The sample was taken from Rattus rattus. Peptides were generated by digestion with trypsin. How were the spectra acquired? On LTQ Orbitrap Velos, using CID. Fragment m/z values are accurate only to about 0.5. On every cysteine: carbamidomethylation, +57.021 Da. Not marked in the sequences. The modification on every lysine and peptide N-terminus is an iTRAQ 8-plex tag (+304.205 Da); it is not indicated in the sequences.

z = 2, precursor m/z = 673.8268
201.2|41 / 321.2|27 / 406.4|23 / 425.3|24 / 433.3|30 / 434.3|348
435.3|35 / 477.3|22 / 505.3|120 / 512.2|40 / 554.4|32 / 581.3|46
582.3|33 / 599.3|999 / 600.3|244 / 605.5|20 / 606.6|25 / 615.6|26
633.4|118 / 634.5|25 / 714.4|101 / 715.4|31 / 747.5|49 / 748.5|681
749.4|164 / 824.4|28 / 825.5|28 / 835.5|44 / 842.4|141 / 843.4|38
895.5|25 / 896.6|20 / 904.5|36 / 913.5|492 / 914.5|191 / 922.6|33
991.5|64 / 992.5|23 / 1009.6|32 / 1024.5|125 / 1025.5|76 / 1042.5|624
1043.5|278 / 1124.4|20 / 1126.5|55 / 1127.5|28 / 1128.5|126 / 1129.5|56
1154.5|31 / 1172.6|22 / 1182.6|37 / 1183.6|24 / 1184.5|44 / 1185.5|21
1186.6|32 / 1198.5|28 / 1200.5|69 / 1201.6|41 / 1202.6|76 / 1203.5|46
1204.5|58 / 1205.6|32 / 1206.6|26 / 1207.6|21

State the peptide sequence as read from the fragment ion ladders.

The neutral mass of the precursor (m/z 673.8268, 2+) is 1345.639 Da.

y ladder, starting at 19.018 for water plus a proton, read from the C-terminus:
y? 425.3: +406.3 = a gap of unknown composition
y? 512.2: +86.9 = S
y? 599.3: +87.1 = S
y? 714.4: +115.1 = D
y? 842.4: +128.0 = Q
y? 913.5: +71.1 = A
Gap between the last y ion and the whole peptide (MH+): 433.1 = E with the terminal +304.21

Stepping through the b ions from the N-terminus, beginning from a proton (1.007):
b1 434.3: +433.3 = E with the terminal +304.21
b2 505.3: +71.0 = A
b3 633.4: +128.1 = Q
b4 748.5: +115.1 = D
b5 835.5: +87.0 = S
b6 922.6: +87.1 = S
b7 1009.6: +87.0 = S
b8 1172.6: +163.0 = Y
Last b ion to MH+ minus water: 156.0 = R

For the matched peptide, EAQDSSSYR, the calculated mass is 1345.642 Da.

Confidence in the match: confident, 99%
Fragment ions:
ion	m/z
y5	599.3
b4	748.5
y8	913.5
b1	434.3
y5 isotope	600.3
y8 isotope	914.5
b4 isotope	749.4
y7	842.4
b2	505.3
b3	633.4
y6	714.4
b7-H2O	991.5
y5-H2O	581.3
b5	835.5
y4	512.2
y7 isotope	843.4
b6-H2O	904.5
b1 isotope	435.3
b6	922.6
b7	1009.6
y6 isotope	715.4
b8-H2O	1154.5
y7-NH3	825.5
y7-H2O	824.4
y2-NH3	321.2
y8-H2O	895.5
b3 isotope	634.5
y3	425.3
a1	406.4
b8	1172.6
a2	477.3
a3	605.5